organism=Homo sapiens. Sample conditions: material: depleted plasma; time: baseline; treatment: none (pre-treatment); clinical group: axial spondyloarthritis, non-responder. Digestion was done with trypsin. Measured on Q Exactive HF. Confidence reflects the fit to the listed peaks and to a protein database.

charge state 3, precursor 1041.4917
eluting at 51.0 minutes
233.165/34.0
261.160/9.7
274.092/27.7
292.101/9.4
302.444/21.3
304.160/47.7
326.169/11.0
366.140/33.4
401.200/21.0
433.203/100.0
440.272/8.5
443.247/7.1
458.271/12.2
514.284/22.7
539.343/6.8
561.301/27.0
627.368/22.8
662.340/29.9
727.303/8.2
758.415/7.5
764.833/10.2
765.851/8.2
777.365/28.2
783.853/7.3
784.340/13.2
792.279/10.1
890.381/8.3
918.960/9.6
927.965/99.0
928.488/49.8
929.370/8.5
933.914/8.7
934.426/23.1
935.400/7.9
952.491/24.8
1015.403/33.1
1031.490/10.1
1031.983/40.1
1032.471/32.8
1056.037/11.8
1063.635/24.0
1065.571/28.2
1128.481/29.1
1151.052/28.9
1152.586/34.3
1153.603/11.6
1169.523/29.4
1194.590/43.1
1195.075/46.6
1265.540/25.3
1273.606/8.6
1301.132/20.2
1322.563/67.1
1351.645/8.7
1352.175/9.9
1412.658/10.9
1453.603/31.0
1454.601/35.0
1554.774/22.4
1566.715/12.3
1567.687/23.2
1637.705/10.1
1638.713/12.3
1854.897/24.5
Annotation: 440.27 y3+ +HKR | 539.34 y4+ +V | 1063.64 y10+ | 1854.90 y17+ | 927.97 y17++ | 1151.05 y21++ | 1194.59 y22++ +S | 1301.13 y25++ +GGV | 1351.65 y26++ +T | 261.16 b2+ +FL | 918.96 y17-H2O++ | 935.40 b17-H2O++ | 233.17 a2+
Hits: {"FLC(+57.02)TGGVSPYADPNTC(+47.98)RGDSGGPLIVHKR": "35%"}
Observed mass: 3121.453 Da